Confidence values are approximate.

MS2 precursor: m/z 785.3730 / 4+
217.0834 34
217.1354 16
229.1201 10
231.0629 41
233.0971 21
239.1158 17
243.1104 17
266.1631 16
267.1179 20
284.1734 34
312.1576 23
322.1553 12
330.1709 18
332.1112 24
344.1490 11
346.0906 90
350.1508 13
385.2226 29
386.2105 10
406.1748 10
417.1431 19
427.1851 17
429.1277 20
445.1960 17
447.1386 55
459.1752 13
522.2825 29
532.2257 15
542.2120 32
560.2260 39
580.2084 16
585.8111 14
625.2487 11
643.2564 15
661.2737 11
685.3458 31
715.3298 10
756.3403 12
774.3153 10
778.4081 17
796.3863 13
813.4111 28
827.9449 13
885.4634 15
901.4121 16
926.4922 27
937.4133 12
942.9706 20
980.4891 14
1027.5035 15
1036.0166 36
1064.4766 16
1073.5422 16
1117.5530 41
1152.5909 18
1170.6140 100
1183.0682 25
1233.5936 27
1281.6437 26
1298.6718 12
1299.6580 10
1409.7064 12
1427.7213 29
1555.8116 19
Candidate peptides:
- ITDDDLTMYWDDVKEQPFLQYHTHK, 98%
Backbone bonds with an ion: 20 of 24; Precursor neutral mass: 3137.463 Da
Peak annotations: 217.0834 -> internal TD, 229.1201 -> y5+++, 231.0629 -> internal DD, 233.0971 -> internal TM, 239.1158 -> internal HT, 266.1631 -> y2-H2O, 284.1734 -> y2, 312.1576 -> b3-H2O, 322.1553 -> internal YW-CO, 330.1709 -> b3, 332.1112 -> internal TDD, 344.1490 -> internal DDL, 346.0906 -> internal DDD, 350.1508 -> internal YW, 385.2226 -> y3, 417.1431 -> internal WDD, 427.1851 -> b4-H2O, 445.1960 -> b4, 447.1386 -> internal TDDD, 459.1752 -> internal DDDL, 522.2825 -> y4, 532.2257 -> a5, 542.2120 -> b5-H2O, 560.2260 -> b5, 580.2084 -> internal YWDD, 585.8111 -> y9++, 685.3458 -> y5, 756.3403 -> b7-H2O, 778.4081 -> y12++, 796.3863 -> y6-NH3, 813.4111 -> y6, 827.9449 -> y13++, 885.4634 -> y14++, 926.4922 -> y7, 942.9706 -> y15++, 1027.5035 -> y16-NH3++, 1036.0166 -> y16++, 1117.5530 -> y17++, 1152.5909 -> y9-H2O, 1170.6140 -> y9, 1183.0682 -> y18++, 1233.5936 -> y19++, 1281.6437 -> y10-NH3, 1298.6718 -> y10, 1409.7064 -> y11-H2O, 1427.7213 -> y11, 1555.8116 -> y12

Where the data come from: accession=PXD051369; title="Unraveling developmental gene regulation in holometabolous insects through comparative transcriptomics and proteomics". Species: Bombyx mori. Recorded for this sample: material: whole animal; time: egg, freshly laid (white); stage: egg. The enzyme used for digestion was trypsin. The instrument was Orbitrap Exploris 480, and the fragmentation method was HCD.